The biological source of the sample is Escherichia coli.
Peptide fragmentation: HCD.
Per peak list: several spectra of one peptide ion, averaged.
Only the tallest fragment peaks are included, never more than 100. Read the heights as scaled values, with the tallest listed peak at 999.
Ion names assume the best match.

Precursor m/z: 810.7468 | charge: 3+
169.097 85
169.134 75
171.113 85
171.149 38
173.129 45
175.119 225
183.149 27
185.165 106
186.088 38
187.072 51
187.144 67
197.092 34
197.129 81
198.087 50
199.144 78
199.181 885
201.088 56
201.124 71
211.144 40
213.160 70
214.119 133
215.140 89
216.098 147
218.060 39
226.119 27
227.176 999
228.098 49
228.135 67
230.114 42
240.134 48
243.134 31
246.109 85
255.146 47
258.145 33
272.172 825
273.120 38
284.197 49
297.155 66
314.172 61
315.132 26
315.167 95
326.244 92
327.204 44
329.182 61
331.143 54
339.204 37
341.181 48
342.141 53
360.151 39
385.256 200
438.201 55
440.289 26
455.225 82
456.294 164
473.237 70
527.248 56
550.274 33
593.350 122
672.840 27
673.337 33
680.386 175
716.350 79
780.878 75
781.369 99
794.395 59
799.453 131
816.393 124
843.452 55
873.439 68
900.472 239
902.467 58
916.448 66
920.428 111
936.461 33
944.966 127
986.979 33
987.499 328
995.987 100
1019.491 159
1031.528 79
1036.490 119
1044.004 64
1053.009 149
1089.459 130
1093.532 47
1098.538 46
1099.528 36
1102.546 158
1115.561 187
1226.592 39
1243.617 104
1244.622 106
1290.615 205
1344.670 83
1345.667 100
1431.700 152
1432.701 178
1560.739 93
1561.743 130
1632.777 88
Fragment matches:
mz,ion
175.119,y1+ +R
272.172,y2+ +P
385.256,y3+ +I
456.294,y4+ +A
593.350,y5+ +H
680.386,y6+ +S
843.452,y7+ +Y
900.472,y8+ +G
987.499,y9+ +S
1115.561,y10+ +Q
1243.617,y11+ +Q
1344.670,y12+ +T
672.840,y12++
1431.700,y13+ +S
716.350,y13++
1560.739,y14+ +E
780.878,y14++
816.393,y15++ +A
916.448,y17++ +SL
944.966,y18++ +G
1053.009,y20++ +N(deam)T
1102.546,y21++ +V
227.176,b2+ +LL
326.244,b3+ +V
799.453,b8+
255.146,y2-NH3+
1098.538,y10-NH3+
1226.592,y11-NH3+
936.461,y18-NH3++
986.979,y19-NH3++
1044.004,y20-H2O++
1093.532,y21-H2O++
199.181,a2+
173.129,int. SL-CO
183.149,int. IP-CO
185.165,int. LV-CO
198.087,int. QS-H2O
201.088,int. AE
201.124,int. SL
211.144,int. IP
213.160,int. LV
216.098,int. QS
228.098,int. TGS-H2O
230.114,int. TQ
240.134,int. GSL-H2O
246.109,int. TGS
258.145,int. GSL
273.120,int. QSG
314.172,int. LAE
329.182,int. GSLA
673.337,y12++ isotope
781.369,y14++ isotope
1099.528,y10-NH3+ isotope
1244.622,y11+ isotope
1345.667,y12+ isotope
1432.701,y13+ isotope
1561.743,y14+ isotope
Best hit: LLVN(deam)TGSLAESTQQSGYSHAIPR (prob. 99%)
Modified residues: deamidation on N4
Calculated monoisotopic mass: 2429.2187 Da
Matched intensity: 72%
Source protein: Protein YhjJ (yhjJ, P37648)
Residues: 61-83
Species: Escherichia coli